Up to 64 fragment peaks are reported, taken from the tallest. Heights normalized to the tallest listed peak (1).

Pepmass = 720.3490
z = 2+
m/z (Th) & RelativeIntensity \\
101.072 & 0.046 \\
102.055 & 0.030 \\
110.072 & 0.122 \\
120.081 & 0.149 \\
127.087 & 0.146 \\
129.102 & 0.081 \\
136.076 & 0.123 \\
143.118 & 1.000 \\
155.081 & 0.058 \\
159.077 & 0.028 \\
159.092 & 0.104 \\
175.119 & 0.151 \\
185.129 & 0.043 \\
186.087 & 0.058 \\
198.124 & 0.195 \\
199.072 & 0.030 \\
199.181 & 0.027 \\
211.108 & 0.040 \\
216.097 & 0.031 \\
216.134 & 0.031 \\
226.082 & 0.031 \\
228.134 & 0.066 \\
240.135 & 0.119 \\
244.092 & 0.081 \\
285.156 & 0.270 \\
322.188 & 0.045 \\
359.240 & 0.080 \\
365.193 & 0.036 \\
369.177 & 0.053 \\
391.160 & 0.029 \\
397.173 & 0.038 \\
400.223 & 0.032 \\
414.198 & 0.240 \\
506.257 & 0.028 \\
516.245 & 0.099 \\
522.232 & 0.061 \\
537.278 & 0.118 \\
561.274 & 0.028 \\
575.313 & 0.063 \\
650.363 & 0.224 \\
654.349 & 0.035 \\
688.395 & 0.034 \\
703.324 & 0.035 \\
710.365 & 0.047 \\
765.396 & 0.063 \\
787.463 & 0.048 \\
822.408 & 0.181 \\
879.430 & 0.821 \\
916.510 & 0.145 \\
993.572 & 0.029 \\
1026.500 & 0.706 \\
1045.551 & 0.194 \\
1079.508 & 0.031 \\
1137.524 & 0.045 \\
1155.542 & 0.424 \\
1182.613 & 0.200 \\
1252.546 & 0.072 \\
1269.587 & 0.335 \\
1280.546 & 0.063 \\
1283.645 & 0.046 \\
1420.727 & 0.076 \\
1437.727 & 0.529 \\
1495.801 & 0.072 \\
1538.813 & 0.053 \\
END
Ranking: {"(+57.02)-LNEFGGDISQFR": "75%"}
Annotated peaks: 143.118 = a1; 879.430 = y8; 1026.500 = y9; 1155.542 = y10; 1269.587 = y11; 285.156 = b2; 414.198 = b3; 650.363 = y5; 822.408 = y7; 175.119 = y1; 120.081 = imm F; 537.278 = y4; 244.092 = NE internal; 765.396 = y6; 101.072 = imm Q; 1137.524 = y10-H2O; 322.188 = y2; 397.173 = b3-NH3; 216.097 = SQ internal; 226.082 = NE-H2O internal; 102.055 = imm E; 391.160 = NEF internal

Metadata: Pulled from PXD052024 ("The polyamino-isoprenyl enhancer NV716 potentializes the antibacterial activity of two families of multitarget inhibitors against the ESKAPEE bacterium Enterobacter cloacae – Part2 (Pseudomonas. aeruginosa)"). The material is from Pseudomonas aeruginosa BWHPSA046. Target proteins of the cyclophostin/cyclipostin analog inhibitor probe CyC32yne were captured from a total lysate of Pseudomonas aeruginosa PAO1 by click-chemistry activity-based protein profiling. Probe-treated lysate was compared with a DMSO control lysate by label-free proteomics. The sample: strain: PAO1; material: total cell lysate; extract: streptavidin enrichment of desthiobiotin-clicked proteins. Protease used: trypsin. Spectra from Q Exactive Plus. The software merged each recognised isotope cluster into one peak at charge 1.